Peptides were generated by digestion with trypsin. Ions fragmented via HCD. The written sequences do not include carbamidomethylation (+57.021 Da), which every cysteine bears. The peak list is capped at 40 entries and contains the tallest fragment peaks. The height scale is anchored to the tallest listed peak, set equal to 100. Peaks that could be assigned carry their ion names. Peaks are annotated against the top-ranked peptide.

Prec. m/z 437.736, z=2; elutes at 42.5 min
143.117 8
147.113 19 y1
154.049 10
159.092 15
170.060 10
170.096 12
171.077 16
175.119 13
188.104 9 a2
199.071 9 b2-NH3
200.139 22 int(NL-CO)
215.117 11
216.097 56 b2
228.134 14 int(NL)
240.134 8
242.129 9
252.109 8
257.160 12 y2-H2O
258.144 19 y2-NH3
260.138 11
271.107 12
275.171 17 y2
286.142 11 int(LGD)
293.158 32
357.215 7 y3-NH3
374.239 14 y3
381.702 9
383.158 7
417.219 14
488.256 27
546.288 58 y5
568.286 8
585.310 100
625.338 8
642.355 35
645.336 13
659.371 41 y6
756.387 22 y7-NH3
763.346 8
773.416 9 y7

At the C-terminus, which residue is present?
Lysine, symbol K.

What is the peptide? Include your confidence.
{"TNLGDVQK": "99%"}

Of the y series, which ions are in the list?
y1, y2, y3, y5, y6 and y7.